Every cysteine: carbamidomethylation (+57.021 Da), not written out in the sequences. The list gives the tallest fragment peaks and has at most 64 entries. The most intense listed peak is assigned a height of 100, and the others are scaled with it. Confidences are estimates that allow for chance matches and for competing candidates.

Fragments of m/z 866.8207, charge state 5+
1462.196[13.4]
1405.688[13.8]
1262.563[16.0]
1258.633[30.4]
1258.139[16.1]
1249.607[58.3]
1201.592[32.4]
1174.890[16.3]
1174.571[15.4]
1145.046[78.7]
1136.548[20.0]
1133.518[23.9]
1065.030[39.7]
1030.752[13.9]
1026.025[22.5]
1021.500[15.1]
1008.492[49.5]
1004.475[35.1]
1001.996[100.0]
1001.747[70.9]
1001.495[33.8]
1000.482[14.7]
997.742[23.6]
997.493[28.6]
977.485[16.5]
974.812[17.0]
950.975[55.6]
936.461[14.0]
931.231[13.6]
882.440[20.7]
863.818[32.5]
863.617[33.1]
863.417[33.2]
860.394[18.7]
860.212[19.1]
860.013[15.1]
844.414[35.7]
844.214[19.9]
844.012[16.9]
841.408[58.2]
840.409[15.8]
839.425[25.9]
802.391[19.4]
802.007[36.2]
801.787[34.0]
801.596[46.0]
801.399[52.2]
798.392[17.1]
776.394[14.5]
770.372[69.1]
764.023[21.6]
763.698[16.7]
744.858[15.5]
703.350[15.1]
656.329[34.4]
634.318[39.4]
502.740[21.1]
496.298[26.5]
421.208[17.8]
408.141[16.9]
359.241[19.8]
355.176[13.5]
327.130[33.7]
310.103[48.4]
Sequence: NPDPWAKNLNEKDYELLCLDGTRKPVEEYANCHLAR picked at isotope +1
Conf.: 0.35
Competing matches: NPDPWAKNLN[Deamidated]EKDYELLCLDGTRKPVEEYANCHLAR 0.20; NPDPWAKN[Deamidated]LNEKDYELLCLDGTRKPVEEYANCHLAR 0.20; N[Deamidated]PDPWAKNLNEKDYELLCLDGTRKPVEEYANCHLAR 0.10
Protein match: Serotransferrin (TF, P02787); Residues: 565-600; Measured neutral mass: 4329.067 Da (M+1 peak)
Fragment matches for the leading candidate:
310.103,b3-17
327.130,b3
355.176,internal PWA
359.241,y3
408.141,internal DYE
421.208,y7^2+
496.298,y4
502.740,y8^2+
634.318,y16^3+
656.329,y5
763.698,y19^3+
770.372,y6
801.399,y20^3+
841.408,y7
863.417,y14-17^2+
936.461,y23^3+
950.975,y16^2+
974.812,y24^3+
1004.475,y8
1008.492,y17^2+
1065.030,y18^2+
1133.518,y9
1136.548,y19-17^2+
1145.046,y19^2+
1201.592,y20^2+
1249.607,y21-17^2+
1258.139,y21^2+
1258.633,y21^2+ isotope
1262.563,y10
1405.688,y35^3+

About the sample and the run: This sample is of Homo sapiens origin. Sample conditions: strain: primary adipose-derived stem cells; medium: StemPro E8 serum- and albumin-free medium; time: 24 h preconditioning; method: nanoUPLC C18 reversed phase, Q Exactive Plus, positive mode, label-free. The digestion used trypsin. Fragmented using HCD.